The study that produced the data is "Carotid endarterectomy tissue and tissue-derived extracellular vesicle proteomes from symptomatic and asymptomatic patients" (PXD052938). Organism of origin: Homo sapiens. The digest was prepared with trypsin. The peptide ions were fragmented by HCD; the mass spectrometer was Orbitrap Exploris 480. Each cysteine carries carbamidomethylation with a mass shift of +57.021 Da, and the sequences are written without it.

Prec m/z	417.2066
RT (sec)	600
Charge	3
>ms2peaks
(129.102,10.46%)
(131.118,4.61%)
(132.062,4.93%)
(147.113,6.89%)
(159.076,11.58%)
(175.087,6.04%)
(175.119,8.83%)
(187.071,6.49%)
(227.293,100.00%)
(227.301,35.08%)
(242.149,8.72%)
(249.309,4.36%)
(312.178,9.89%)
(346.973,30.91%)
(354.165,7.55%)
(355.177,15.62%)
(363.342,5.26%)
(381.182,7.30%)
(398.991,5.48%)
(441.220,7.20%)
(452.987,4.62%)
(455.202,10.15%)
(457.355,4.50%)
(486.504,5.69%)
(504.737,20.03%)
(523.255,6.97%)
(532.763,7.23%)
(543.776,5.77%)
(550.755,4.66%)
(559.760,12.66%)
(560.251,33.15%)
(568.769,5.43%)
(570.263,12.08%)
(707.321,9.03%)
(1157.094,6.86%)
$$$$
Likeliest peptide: IQVW[Oxidation]HEEHR, probability 0.90
Modifications: oxidation on W4
Error: -1.6 ppm
Matched intensity: 32%
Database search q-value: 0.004
Measured neutral mass: 1248.598 Da
Fragment matches: y1 at 175.119, b2 at 242.149, y2 at 312.178, y5++ at 354.165, y3 at 441.220, y6++ at 455.202, y7++ at 504.737, y8-H2O++ at 559.760, y8-NH3++ at 560.251, y8++ at 568.769, y4 at 570.263, y5 at 707.321